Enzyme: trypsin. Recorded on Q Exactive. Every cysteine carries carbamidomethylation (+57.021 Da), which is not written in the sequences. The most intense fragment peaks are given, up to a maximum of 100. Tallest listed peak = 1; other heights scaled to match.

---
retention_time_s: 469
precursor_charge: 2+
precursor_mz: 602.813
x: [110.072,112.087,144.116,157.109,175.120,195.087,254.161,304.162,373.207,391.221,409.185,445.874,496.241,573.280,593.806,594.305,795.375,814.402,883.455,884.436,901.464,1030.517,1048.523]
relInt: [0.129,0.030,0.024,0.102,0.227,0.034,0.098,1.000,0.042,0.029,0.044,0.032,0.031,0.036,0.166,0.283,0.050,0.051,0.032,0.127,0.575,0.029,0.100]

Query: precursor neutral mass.
A neutral mass of 1203.611 Da follows from (m/z − 1.00728) × 2.

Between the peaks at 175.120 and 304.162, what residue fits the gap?
Delta = 129.042; match: glutamate (E) (residue mass 129.043).

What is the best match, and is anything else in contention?
RPHPLQGDER [99%]

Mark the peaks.
110.072 -> immonium H | 112.087 -> immonium R-NH3 | 157.109 -> y1-H2O | 175.120 -> y1 | 254.161 -> b2 | 304.162 -> y2 | 373.207 -> b3-H2O | 391.221 -> b3 | 593.806 -> parent-H2O^2 | 594.305 -> parent-NH3^2 | 814.402 -> y7 | 883.455 -> b8-H2O | 884.436 -> b8-NH3 | 901.464 -> b8 | 1030.517 -> b9 | 1048.523 -> y9

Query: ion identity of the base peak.
Peak at m/z 304.162, assigned y2: the last 2 residues (ER), charge 1+.

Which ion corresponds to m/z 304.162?
At m/z 304.162 the ion is y2, which denotes the last 2 residues (ER), charge 1+.

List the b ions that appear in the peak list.
b2, b3, b8 and b9.

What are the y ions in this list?
y1, y2, y7 and y9.